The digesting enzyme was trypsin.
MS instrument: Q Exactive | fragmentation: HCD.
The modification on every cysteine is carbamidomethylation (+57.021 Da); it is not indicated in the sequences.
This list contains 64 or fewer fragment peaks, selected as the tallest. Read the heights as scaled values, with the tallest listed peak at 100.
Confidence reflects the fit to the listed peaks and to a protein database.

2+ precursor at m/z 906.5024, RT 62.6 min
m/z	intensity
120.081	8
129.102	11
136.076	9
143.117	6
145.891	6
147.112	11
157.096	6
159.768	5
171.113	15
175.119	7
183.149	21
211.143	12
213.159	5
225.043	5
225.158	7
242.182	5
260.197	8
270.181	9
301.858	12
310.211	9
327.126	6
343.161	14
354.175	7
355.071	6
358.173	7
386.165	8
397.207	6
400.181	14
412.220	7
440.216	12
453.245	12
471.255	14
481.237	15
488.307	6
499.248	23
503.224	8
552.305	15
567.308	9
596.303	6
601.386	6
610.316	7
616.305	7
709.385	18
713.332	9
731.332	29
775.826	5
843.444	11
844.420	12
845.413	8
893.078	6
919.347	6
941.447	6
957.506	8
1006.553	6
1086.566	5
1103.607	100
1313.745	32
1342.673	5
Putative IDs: {"VGIGGDPIPGSNFIDILK": "very high"}
Modifications: none; Molecular formula: C83H134N20O25; Theoretical neutral mass: 1810.9829 Da; Mass error: +4.1 ppm; Intensity explained: 60%; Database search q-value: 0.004; Observed mass: 1810.990 Da
Annotation: 120.081: imm F, 129.102: a2, 143.117: GI-CO internal, 147.112: y1, 157.096: b2, 171.113: GI internal, 183.149: PI-CO internal, 211.143: PI internal, 242.182: a3, 260.197: y2, 270.181: b3, 327.126: GGDP internal, 343.161: IGGD internal, 471.255: a6, 481.237: b6-H2O, 488.307: y4, 499.248: b6, 503.224: PGSNF internal, 552.305: y10(2+), 596.303: b7, 601.386: y5, 616.305: PGSNFI internal, 709.385: b8, 1006.553: y9, 1086.566: y10-NH3, 1103.607: y10, 1313.745: y12